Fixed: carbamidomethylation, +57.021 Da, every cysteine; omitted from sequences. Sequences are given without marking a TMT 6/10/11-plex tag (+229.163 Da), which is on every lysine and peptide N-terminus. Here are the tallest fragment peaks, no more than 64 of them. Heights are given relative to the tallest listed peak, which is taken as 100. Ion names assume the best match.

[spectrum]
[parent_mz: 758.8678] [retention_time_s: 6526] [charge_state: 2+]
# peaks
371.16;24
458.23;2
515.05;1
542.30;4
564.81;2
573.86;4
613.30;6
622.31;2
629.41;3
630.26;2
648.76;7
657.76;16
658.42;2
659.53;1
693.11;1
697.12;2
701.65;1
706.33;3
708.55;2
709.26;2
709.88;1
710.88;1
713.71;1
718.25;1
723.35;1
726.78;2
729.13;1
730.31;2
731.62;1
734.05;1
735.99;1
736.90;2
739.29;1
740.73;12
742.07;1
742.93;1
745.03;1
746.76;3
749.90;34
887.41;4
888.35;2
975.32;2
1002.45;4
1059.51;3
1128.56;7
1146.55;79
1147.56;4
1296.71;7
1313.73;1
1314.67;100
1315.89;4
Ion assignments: 371.16 -> y4, 458.23 -> y5, 542.30 -> b3, 629.41 -> b4, 887.41 -> b6, 1002.45 -> b7, 1059.51 -> b8, 1146.55 -> b9, 1314.67 -> b11, 1128.56 -> b9-H2O, 1296.71 -> b11-H2O, 749.90 -> prec-H2O^2, 1147.56 -> b9 iso1
Peptide: QLASEEDGSPAPS
Conf.: 99%
Calculated mass: 1515.7256 Da
Mass error: -3.0 ppm
Intensity explained: 73%
Bond coverage: 7 of 12
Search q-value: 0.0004
Neutral mass: 1515.721 Da
Termini: one end was not made by the enzyme
Residues the ladder does not order: Q1-A3, P10-A11, P12-S13

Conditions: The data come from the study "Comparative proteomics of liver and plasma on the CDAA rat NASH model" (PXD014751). The biological source of the sample is Rattus norvegicus. The sample: strain: Han Wistar (RjHan:WI); time: 12 weeks on diet; diet: CDAA and CSAA animals mixed in one TMT plex. The peptides come from proteins digested with trypsin. Spectra from Orbitrap Fusion Lumos, fragmentation method CID. Fragment masses are of low resolution, good to about 0.5 m/z.